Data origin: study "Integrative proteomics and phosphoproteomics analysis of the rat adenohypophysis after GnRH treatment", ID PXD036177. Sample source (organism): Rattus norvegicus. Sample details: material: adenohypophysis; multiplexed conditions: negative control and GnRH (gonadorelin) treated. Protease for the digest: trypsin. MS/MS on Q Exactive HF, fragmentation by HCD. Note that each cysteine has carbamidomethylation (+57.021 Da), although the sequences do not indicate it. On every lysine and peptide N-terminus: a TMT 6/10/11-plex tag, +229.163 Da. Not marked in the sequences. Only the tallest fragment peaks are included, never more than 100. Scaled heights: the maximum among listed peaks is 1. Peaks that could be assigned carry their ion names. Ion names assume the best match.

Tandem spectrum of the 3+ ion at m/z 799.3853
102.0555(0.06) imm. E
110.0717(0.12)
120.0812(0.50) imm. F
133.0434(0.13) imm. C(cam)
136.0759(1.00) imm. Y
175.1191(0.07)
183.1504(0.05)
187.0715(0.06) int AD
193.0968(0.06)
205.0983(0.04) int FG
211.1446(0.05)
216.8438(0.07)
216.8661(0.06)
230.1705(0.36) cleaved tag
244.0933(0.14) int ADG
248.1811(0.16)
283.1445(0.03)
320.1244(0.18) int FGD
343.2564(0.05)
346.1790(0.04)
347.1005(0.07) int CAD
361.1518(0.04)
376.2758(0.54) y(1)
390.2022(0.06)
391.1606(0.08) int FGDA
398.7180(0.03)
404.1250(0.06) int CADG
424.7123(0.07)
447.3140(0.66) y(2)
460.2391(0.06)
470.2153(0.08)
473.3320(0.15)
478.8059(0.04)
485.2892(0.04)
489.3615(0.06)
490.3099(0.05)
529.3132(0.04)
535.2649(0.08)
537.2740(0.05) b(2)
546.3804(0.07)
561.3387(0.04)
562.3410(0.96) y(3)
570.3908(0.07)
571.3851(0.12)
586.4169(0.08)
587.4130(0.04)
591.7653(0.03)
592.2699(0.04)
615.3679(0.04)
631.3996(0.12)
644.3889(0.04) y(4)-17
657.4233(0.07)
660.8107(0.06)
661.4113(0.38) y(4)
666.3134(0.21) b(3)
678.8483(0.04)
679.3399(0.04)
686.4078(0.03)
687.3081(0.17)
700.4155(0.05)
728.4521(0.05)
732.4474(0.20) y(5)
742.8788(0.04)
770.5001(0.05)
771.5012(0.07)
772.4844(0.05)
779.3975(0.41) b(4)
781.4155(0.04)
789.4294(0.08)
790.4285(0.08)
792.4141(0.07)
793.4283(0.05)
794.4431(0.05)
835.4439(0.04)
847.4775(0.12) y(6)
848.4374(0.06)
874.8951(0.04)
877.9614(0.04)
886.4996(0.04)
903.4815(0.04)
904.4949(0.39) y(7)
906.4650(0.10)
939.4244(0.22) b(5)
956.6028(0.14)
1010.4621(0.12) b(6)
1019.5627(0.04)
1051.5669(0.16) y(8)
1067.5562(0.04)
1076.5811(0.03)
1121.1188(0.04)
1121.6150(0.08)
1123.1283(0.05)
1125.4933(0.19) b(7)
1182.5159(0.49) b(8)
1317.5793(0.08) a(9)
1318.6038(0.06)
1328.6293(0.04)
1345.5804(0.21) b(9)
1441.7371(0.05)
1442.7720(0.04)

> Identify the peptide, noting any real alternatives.
FCELCADGYFGDAVDAK [99%]

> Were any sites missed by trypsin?
Zero.

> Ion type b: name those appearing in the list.
b2, b3, b4, b5, b6, b7, b8 and b9.

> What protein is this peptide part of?
Laminin subunit alpha 2 (Lama2, A0A8I5ZPP7), residues 984 to 1000 (not unique: other genes encoding it, 1).